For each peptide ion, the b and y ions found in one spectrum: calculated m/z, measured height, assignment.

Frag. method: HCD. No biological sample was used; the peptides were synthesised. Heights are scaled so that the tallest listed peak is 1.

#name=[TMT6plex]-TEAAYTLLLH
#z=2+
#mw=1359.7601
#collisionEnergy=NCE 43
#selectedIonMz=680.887
#Mass | intensity | annotation
156.08 | 1.000 | y1
269.16 | 0.130 | y2
331.22 | 0.040 | b1
382.24 | 0.010 | y3
460.26 | 0.150 | b2
531.30 | 0.270 | b3
602.33 | 0.540 | b4
765.40 | 0.450 | b5
866.45 | 0.540 | b6
979.53 | 0.180 | b7
1092.61 | 0.040 | b8
$$$$

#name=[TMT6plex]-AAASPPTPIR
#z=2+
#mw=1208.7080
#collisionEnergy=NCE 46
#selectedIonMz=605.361
#Mass | intensity | annotation
175.12 | 0.580 | y1
288.20 | 0.010 | y2
301.21 | 0.410 | b1
372.24 | 0.430 | b2
385.26 | 0.170 | y3
443.28 | 0.550 | b3
530.31 | 1.000 | b4
583.36 | 0.080 | y5
627.37 | 0.030 | b5
680.41 | 0.210 | y6
724.42 | 0.010 | b6
767.44 | 0.050 | y7
825.47 | 0.060 | b7
838.48 | 0.060 | y8
909.52 | 0.100 | y9
$$$$

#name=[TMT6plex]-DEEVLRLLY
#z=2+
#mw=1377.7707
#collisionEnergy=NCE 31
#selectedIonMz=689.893
#Mass | intensity | annotation
182.08 | 0.070 | y1
295.17 | 0.120 | y2
345.20 | 0.310 | b1
474.24 | 0.180 | b2
486.27 | 0.810 | b6 2+
542.81 | 0.370 | b7 2+
564.35 | 0.070 | y4
599.36 | 1.000 | b8 2+
603.28 | 0.350 | b3
677.43 | 0.080 | y5
702.35 | 0.620 | b4
776.50 | 0.200 | y6
815.43 | 0.160 | b5
905.55 | 0.160 | y7
1034.59 | 0.310 | y8
$$$$

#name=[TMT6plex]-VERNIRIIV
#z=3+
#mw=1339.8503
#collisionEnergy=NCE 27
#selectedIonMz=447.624
#Mass | intensity | annotation
118.09 | 0.500 | y1
307.69 | 0.750 | b3 2+
364.72 | 0.250 | b4 2+
442.30 | 1.000 | y7 2+
458.28 | 0.500 | b2
$$$$

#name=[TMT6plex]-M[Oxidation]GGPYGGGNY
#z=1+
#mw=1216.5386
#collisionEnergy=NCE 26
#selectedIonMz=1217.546
#Mass | intensity | annotation
377.21 | 0.620 | b1
434.23 | 0.210 | b2
467.19 | 0.080 | y5
491.25 | 0.440 | b3
588.30 | 0.070 | b4
727.30 | 0.680 | y7
751.36 | 0.910 | b5
784.33 | 0.350 | y8
808.39 | 0.520 | b6
841.35 | 0.680 | y9
865.41 | 0.420 | b7
922.43 | 0.350 | b8
1036.47 | 1.000 | b9
$$$$

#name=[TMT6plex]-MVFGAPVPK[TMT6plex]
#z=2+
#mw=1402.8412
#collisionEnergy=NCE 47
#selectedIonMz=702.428
#Mass | intensity | annotation
361.21 | 0.670 | b1
376.28 | 0.200 | y1
460.28 | 0.340 | b2
473.33 | 1.000 | y2
572.40 | 0.030 | y3
607.35 | 0.150 | b3
664.37 | 0.310 | b4
669.45 | 0.050 | y4
735.41 | 0.190 | b5
797.51 | 0.010 | y6
832.46 | 0.040 | b6
931.53 | 0.020 | b7
$$$$

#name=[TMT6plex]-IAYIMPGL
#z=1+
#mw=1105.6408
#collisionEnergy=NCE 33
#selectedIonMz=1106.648
#Mass | intensity | annotation
286.18 | 0.120 | y3
343.25 | 0.240 | b1
414.29 | 0.430 | b2
417.22 | 0.040 | y4
577.35 | 1.000 | b3
690.44 | 0.970 | b4
821.48 | 0.540 | b5
975.55 | 0.020 | b7
$$$$

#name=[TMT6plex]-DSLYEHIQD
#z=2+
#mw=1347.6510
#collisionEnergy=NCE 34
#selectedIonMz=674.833
#Mass | intensity | annotation
134.04 | 0.010 | y1
262.10 | 0.080 | y2
345.20 | 0.040 | b1
375.19 | 0.030 | y3
432.23 | 0.040 | b2
487.74 | 1.000 | b6 2+
512.25 | 0.030 | y4
544.28 | 0.110 | b7 2+
545.31 | 0.150 | b3
608.31 | 0.080 | b8 2+
708.38 | 0.210 | b4
837.42 | 0.780 | b5
974.48 | 0.130 | b6
1087.56 | 0.020 | b7
$$$$

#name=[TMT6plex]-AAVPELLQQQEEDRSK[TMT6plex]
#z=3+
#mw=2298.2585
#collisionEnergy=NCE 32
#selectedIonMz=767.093
#Mass | intensity | annotation
301.21 | 0.280 | b1
310.21 | 0.920 | y3 2+
367.72 | 0.160 | y4 2+
372.24 | 0.640 | b2
376.28 | 0.100 | y1
432.24 | 0.110 | y5 2+
463.31 | 0.130 | y2
471.31 | 1.000 | b3
496.76 | 0.030 | y6 2+
560.79 | 0.040 | y7 2+
619.41 | 0.100 | y3
624.82 | 0.050 | y8 2+
688.85 | 0.080 | y9 2+
697.41 | 0.280 | b5
734.44 | 0.040 | y4
745.39 | 0.080 | y10 2+
801.94 | 0.170 | y11 2+
810.49 | 0.220 | b6
863.48 | 0.030 | y5
866.46 | 0.030 | y12 2+
914.98 | 0.950 | y13 2+
918.99 | 0.030 | b14 2+
923.58 | 0.110 | b7
962.50 | 0.020 | b15 2+
964.52 | 0.120 | y14 2+
992.52 | 0.030 | y6
1000.04 | 0.140 | y15 2+
1051.63 | 0.050 | b8
1120.58 | 0.030 | y7
1179.69 | 0.020 | b9
1248.64 | 0.040 | y8
1376.70 | 0.050 | y9
1436.79 | 0.010 | b11
1489.78 | 0.020 | y10
1565.84 | 0.010 | b12
1602.86 | 0.010 | y11
1680.86 | 0.060 | b13
1828.96 | 0.050 | y13
$$$$

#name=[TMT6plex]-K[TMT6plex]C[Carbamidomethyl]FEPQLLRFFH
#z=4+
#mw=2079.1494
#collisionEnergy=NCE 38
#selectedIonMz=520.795
#Mass | intensity | annotation
156.08 | 1.000 | y1
294.22 | 0.080 | b1 2+
303.15 | 0.080 | y2
374.23 | 0.210 | b2 2+
416.75 | 0.010 | y6 2+
447.77 | 0.290 | b3 2+
450.21 | 0.020 | y3
512.29 | 0.790 | b4 2+
529.30 | 0.080 | y8 2+
544.32 | 0.360 | b9 3+
560.81 | 0.110 | b5 2+
593.34 | 0.140 | b10 3+
606.31 | 0.060 | y4
624.84 | 0.250 | b6 2+
642.37 | 0.270 | b11 3+
681.39 | 0.060 | b7 2+
719.40 | 0.140 | y5
737.93 | 0.060 | b8 2+
747.46 | 0.020 | b2
832.48 | 0.150 | y6
960.54 | 0.050 | y7
1023.57 | 0.020 | b4
1057.59 | 0.100 | y8
$$$$

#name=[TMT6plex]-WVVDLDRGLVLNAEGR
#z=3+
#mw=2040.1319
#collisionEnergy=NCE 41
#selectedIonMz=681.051
#Mass | intensity | annotation
175.12 | 0.480 | y1
232.14 | 1.000 | y2
361.18 | 0.070 | y3
416.25 | 0.560 | b1
432.22 | 0.140 | y4
515.32 | 0.520 | b2
542.81 | 0.670 | y10 2+
546.26 | 0.290 | y5
557.32 | 0.090 | b7 2+
585.83 | 0.050 | b8 2+
600.33 | 0.040 | y11 2+
614.39 | 0.250 | b3
642.37 | 0.200 | b9 2+
656.87 | 0.740 | y12 2+
659.35 | 0.440 | y6
691.90 | 0.300 | b10 2+
714.38 | 0.060 | y13 2+
729.41 | 0.880 | b4
748.45 | 0.160 | b11 2+
758.42 | 0.340 | y7
763.92 | 0.070 | y14 2+
805.47 | 0.320 | b12 2+
813.45 | 0.160 | y15 2+
840.99 | 0.080 | b13 2+
842.50 | 0.090 | b5
871.50 | 0.130 | y8
905.51 | 0.060 | b14 2+
928.52 | 0.490 | y9
934.02 | 0.090 | b15 2+
957.52 | 0.210 | b6
1084.62 | 0.010 | y10
1199.65 | 0.020 | y11
1312.73 | 0.010 | y12
$$$$

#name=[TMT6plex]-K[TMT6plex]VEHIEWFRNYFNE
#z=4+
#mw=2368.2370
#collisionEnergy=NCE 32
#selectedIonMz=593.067
#Mass | intensity | annotation
148.06 | 0.190 | y1
262.10 | 0.100 | y2
294.22 | 0.020 | b1 2+
318.20 | 0.100 | b4 3+
343.75 | 0.020 | b2 2+
355.90 | 0.040 | b5 3+
398.91 | 0.190 | b6 3+
408.27 | 0.250 | b3 2+
460.94 | 0.030 | b7 3+
476.80 | 1.000 | b4 2+
533.34 | 0.140 | b5 2+
562.00 | 0.080 | b9 3+
597.87 | 0.250 | b6 2+
600.01 | 0.270 | b10 3+
654.36 | 0.490 | b11 3+
690.91 | 0.030 | b7 2+
703.39 | 0.360 | b12 3+
741.40 | 0.370 | b13 3+
815.54 | 0.020 | b3
842.38 | 0.020 | y6
981.04 | 0.030 | b11 2+
989.45 | 0.020 | y7
1175.53 | 0.040 | y8
1304.57 | 0.020 | y9
$$$$

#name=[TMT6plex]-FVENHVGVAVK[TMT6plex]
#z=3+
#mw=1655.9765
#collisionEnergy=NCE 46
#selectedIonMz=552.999
#Mass | intensity | annotation
376.28 | 0.440 | y1
377.24 | 0.410 | b1
428.73 | 0.120 | b5 2+
475.34 | 0.210 | y2
476.31 | 0.320 | b2
506.77 | 0.020 | b7 2+
546.38 | 0.250 | y3
605.35 | 0.770 | b3
645.45 | 0.040 | y4
702.47 | 0.240 | y5
719.39 | 1.000 | b4
801.54 | 0.030 | y6
856.45 | 0.030 | b5
$$$$

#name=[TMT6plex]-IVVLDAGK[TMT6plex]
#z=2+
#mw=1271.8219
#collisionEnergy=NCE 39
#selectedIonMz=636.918
#Mass | intensity | annotation
343.25 | 1.000 | b1
376.28 | 0.170 | y1
433.30 | 0.300 | y2
442.32 | 0.770 | b2
504.33 | 0.830 | y3
541.39 | 0.500 | b3
619.36 | 0.370 | y4
654.48 | 0.160 | b4
732.45 | 0.330 | y5
769.50 | 0.390 | b5
831.51 | 0.260 | y6
840.54 | 0.070 | b6
897.56 | 0.030 | b7
930.58 | 0.270 | y7
$$$$